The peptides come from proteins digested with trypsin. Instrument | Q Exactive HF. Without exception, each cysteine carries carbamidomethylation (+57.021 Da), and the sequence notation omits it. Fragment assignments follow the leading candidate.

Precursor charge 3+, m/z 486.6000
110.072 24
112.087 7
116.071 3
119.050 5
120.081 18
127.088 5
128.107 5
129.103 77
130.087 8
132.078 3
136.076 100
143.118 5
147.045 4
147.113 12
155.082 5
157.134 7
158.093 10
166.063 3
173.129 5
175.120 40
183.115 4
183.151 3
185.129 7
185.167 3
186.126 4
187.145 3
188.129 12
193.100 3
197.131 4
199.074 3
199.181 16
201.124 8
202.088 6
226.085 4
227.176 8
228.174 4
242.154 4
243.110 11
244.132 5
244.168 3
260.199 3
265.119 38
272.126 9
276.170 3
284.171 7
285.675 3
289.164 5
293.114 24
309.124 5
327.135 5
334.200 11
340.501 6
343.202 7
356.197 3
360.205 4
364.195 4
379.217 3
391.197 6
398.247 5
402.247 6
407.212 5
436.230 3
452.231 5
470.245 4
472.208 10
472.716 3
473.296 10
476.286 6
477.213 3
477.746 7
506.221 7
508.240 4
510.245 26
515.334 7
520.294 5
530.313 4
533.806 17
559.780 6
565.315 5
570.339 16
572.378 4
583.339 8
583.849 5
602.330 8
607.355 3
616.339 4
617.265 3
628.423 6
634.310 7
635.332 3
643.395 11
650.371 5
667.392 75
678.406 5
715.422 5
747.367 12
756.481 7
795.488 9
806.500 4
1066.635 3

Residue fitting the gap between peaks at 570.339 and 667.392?
The peaks are 97.053 apart, matching proline (P) with residue mass 97.053.

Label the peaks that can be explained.
- Y immonium, 136.076
- y6, 667.392
- y1, 175.120
- a2, 265.119
- b2, 293.114
- y10^2+, 533.806
- y5, 570.339
- y6^2+, 334.200
- y1-NH3, 158.093
- y7, 795.488
- int(VN(+0.98)G), 272.126
- y11^2+, 583.339
- R-NH3 immonium, 112.087
- y6-NH3, 650.371
- y7^2+, 398.247
- y3, 360.205
- y5^2+, 285.675

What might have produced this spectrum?
1. YEVN(+0.98)GVKPPIGQR: 0.98